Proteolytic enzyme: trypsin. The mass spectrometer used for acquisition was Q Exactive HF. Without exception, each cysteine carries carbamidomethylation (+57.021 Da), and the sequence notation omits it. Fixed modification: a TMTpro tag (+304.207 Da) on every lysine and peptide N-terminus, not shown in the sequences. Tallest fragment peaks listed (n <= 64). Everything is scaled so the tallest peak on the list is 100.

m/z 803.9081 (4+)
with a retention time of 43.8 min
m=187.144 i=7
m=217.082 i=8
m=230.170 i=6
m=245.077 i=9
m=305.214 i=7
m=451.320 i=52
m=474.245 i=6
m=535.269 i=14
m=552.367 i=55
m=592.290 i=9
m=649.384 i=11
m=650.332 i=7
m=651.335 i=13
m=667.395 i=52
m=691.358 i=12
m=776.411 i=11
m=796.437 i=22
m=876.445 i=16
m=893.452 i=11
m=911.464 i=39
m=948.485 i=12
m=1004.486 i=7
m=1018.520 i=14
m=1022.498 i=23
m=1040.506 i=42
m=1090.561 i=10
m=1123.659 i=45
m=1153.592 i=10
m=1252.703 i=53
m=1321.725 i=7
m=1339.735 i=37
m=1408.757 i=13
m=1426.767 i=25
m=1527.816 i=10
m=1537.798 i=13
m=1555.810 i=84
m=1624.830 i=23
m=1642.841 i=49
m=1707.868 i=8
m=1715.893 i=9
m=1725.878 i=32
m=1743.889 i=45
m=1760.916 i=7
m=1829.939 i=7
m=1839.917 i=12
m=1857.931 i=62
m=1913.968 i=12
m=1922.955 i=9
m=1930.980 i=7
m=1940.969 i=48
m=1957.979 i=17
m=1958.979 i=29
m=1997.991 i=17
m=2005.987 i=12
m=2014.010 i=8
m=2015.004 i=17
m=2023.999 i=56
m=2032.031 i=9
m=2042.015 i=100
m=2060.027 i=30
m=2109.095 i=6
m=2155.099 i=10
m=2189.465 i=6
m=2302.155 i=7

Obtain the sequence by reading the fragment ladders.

Converting the precursor at m/z 803.9081 (4+) to neutral mass gives 3211.603 Da.

y series from the C-terminal end, starting value H2O + H+ (19.018):
y1 451.320: +432.302 = K(+304.21)
y2 552.367: +101.047 = T
y3 667.395: +115.028 = D
y4 796.437: +129.042 = E
y5 911.464: +115.027 = D
y6 1040.506: +129.042 = E
y7 1153.592: +113.086 = L/I
From the final y ion to the full peptide (MH+): 2059.02 = a gap that this step does not resolve

Stepping through the b ions from the N-terminus, beginning from a proton (1.007):
b2 535.269: +534.262 = perhaps D + D, after taking off the terminal +304.21
b3 592.290: +57.021 = G
b4 691.358: +99.068 = V
b5 1123.659: +432.301 = K(+304.21)
b6 1252.703: +129.044 = E
b7 1339.735: +87.032 = S
b8 1426.767: +87.032 = S
b9 1555.810: +129.043 = E
b10 1642.841: +87.031 = S
b11 1743.889: +101.048 = T
b12 1857.931: +114.042 = N
b13 1958.979: +101.048 = T
b14 2060.027: +101.048 = T
b16 2302.155: +242.128 = a gap consistent with E + L/I

The steps fix {534.262}GVKESSESTNTTLEDEDTK, where a mass stands for residues that they leave open. L stands for leucine or isoleucine, which have the same mass.

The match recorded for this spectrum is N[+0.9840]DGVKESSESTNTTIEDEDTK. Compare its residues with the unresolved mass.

534.262 = [+304.2071]-N[+0.9840]D (calculated 534.261)
Total: 3211.604 Da calculated, 3211.603 Da from the precursor.

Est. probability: 0.95
What each peak is: b14-H2O = 2042.02, b9 = 1555.81, b12 = 1857.93, y2 = 552.37, b6 = 1252.70, y1 = 451.32, y3 = 667.40, b10 = 1642.84, b13-H2O = 1940.97, b5 = 1123.66, b11 = 1743.89, y6 = 1040.51, y5 = 911.46, b7 = 1339.74, b11-H2O = 1725.88, b14 = 2060.03, b13 = 1958.98, b8 = 1426.77, b10-H2O = 1624.83, y6-H2O = 1022.50, y4 = 796.44, b2 = 535.27, b8-H2O = 1408.76, b9-H2O = 1537.80, b4 = 691.36, b12-H2O = 1839.92, y3-H2O = 649.38, y19^3 = 893.45, y7 = 1153.59, b15-H2O = 2155.10, a9 = 1527.82, a14 = 2032.03, int ED = 245.08, a11 = 1715.89, b3 = 592.29, int ES = 217.08, a12 = 1829.94, b16 = 2302.16, a13 = 1930.98, b7-H2O = 1321.73, tag ion = 305.21